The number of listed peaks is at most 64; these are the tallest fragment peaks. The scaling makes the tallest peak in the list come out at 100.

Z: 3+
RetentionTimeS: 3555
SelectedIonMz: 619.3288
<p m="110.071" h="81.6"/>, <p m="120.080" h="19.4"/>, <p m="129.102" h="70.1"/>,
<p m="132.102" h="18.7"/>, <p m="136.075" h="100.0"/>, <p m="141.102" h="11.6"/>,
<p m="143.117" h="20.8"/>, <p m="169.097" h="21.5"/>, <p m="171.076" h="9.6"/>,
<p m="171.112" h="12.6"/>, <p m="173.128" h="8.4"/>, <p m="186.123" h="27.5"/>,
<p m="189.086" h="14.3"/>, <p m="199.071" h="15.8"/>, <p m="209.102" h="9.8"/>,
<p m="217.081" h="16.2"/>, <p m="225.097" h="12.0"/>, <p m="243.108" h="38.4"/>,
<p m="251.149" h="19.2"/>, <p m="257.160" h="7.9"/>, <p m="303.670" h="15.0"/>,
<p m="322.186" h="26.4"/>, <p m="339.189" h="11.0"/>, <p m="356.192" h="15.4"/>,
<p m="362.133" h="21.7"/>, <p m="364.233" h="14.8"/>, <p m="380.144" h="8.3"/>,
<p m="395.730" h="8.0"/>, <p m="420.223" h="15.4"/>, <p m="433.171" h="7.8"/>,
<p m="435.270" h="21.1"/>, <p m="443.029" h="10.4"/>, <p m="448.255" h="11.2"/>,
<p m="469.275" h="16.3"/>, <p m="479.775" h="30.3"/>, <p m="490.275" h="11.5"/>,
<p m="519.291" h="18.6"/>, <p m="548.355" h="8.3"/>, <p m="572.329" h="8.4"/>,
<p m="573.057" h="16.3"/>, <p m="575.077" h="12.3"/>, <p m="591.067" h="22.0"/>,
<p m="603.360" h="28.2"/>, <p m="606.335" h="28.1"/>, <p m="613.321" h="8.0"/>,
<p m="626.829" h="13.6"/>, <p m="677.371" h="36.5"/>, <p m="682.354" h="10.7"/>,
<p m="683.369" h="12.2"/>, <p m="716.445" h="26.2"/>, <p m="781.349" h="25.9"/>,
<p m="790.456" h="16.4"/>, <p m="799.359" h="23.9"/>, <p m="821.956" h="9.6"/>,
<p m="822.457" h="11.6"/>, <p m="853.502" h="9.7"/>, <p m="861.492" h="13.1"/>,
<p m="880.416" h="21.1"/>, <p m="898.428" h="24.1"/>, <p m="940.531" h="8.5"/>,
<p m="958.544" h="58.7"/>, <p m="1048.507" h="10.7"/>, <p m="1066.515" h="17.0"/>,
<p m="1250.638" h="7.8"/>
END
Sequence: ESYAGKYVPAIAHLIHS
ID confidence: 99%
Competing matches: n/a
Modified residues: none; Protein: Probable serine carboxypeptidase CPVL (CPVL, Q9H3G5); Position in protein: 203-219; Organism: Homo sapiens
Peak annotations: immonium Y at 136.08 | immonium H at 110.07 | y9 at 958.54 | y2 at 243.11 | y6 at 677.37 | y9²⁺ at 479.78 | int. PAIAHL at 603.36 | y5 at 606.34 | int. GK at 186.12 | int. IAH at 322.19 | b7-H2O at 781.35 | b8 at 898.43 | b7 at 799.36 | b3-H2O at 362.13 | int. PA at 169.10 | b8-H2O at 880.42 | int. IAHL at 435.27 | int. HL at 251.15 | b10 at 1066.52 | y7 at 790.46 | y4 at 469.28 | b2 at 217.08 | b2-H2O at 199.07 | y3 at 356.19 | int. YAGK at 420.22 | y5²⁺ at 303.67 | int. HLI at 364.23 | a2 at 189.09 | y8 at 861.49 | y2-H2O at 225.10 | int. PA-CO at 141.10 | int. PAIAH at 490.28 | int. GKYV at 448.26 | y6²⁺ at 339.19 | b10-H2O at 1048.51 | int. AH at 209.10 | y9-H2O at 940.53 | b3 at 380.14 | parent-H2O³⁺ at 613.32 | y7²⁺ at 395.73 | int. AGK at 257.16 | b12 at 1250.64 | b4-H2O at 433.17

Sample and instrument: The sample is from Homo sapiens. Sample conditions: material: tumor tissue; clinical group: clear cell renal cell carcinoma; extract: HLA class II peptides (Tü39 and L243 immunoprecipitation). The peptides were measured without protease digestion. Spectra were recorded on LTQ Orbitrap using HCD fragmentation.